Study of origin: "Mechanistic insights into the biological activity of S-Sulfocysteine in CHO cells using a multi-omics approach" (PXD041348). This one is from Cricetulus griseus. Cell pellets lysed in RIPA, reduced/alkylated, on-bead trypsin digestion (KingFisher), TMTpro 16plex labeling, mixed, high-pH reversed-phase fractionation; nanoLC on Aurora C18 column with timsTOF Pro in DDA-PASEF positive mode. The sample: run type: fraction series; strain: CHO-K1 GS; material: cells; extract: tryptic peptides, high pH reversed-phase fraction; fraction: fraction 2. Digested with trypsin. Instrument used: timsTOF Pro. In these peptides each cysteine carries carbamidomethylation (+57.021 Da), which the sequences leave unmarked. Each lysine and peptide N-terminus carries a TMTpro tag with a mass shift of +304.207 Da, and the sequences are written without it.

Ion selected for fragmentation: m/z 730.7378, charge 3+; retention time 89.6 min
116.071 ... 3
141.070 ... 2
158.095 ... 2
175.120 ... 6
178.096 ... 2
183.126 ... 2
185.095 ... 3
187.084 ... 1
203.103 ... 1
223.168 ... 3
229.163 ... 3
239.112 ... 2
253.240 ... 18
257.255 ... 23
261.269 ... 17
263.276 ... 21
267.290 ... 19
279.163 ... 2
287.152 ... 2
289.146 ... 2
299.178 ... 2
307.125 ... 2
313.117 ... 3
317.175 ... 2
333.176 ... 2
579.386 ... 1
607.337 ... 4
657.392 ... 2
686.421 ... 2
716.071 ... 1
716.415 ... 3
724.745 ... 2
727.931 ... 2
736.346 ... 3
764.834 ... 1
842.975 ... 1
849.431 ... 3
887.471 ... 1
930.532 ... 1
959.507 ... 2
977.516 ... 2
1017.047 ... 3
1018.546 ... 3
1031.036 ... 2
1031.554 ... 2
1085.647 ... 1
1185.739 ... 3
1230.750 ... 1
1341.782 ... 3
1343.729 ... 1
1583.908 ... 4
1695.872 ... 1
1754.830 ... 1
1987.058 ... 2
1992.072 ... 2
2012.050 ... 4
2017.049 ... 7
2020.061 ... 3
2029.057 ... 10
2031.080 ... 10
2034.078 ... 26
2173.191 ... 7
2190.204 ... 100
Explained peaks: 175.120 -> y1 +R, 736.346 -> y6, 849.431 -> y7 +L, 1085.647 -> b7, 1341.782 -> b9 +QQ, 727.931 -> b10(2+) +L, 1583.908 -> b11 +E, 842.975 -> b12(2+) +T, 158.095 -> y1-NH3, 686.421 -> b3-NH3, 724.745 -> precursor-H2O(3+), 2190.204 -> precursor
Leading candidate: IREPLTAQQLETTTER, 90%
Modified residues: only the fixed ones; Elemental formula: C87[13C]7H161N25[15N]2O32; Backbone bonds with an ion: 6 of 15; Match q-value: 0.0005; Neutral mass: 2189.192 Da